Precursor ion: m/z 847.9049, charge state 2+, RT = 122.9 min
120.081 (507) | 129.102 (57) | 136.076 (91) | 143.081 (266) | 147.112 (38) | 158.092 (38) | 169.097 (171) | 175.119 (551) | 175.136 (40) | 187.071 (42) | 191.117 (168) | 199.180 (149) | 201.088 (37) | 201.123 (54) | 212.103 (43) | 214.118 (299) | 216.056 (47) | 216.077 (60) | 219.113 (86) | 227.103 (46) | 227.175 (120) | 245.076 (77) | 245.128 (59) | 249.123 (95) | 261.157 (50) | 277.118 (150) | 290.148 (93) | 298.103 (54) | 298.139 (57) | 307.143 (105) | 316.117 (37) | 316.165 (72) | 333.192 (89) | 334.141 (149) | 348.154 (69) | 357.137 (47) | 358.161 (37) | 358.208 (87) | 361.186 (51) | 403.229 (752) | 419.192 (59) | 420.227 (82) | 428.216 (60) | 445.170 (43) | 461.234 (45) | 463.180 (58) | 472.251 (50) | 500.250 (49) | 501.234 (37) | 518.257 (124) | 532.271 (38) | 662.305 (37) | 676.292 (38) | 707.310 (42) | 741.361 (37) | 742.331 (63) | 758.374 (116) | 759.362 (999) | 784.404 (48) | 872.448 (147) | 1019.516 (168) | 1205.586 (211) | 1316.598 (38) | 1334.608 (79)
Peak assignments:
mz,ion
175.119,y(1) +R
290.148,y(2) +D
403.229,y(3) +I
518.257,y(4) +N[Deamidated]
662.305,y(6) +GS
759.362,y(7) +P
872.448,y(8) +I
1019.516,y(9) +F
1205.586,y(11) +GE
143.081,b(2) +AA
214.118,b(3) +A
361.186,b(4) +F
676.292,b(7) +EGE
158.092,y(1)-NH3
500.250,y(4)-H2O
501.234,y(4)-NH3
742.331,y(7)-NH3
428.216,y(8)-NH3(2+)
1316.598,y(12)-H2O
333.192,a(4)
187.071,internal EG
191.117,internal AF-CO
219.113,internal AF
249.123,internal FE-CO
261.157,internal FI
277.118,internal FE
334.141,internal FEG
348.154,internal AFE
419.192,internal AAFE
463.180,internal FEGE
120.081,imm F
Candidate: AAAFEGEFIPGSN[Deamidated]IDR
Posterior probability: 99%
Also possible: none in contention
PTMs: deamidation on N13
Explained intensity: 72%
Cleavages seen: 12 of 15
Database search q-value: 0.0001
Source protein: Large ribosomal subunit protein uL10 (rplJ, B4EYV1)
Protein positions: 110-125

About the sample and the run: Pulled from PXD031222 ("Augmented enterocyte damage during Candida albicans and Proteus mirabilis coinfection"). Species in the dataset: Candida albicans and Proteus mirabilis HI4320. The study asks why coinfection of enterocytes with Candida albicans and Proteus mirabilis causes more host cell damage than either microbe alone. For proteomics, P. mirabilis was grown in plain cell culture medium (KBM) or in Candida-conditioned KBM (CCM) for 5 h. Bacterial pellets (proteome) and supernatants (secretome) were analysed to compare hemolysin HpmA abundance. Enzymatic digestion was performed using trypsin. The peptides were measured on Q Exactive HF.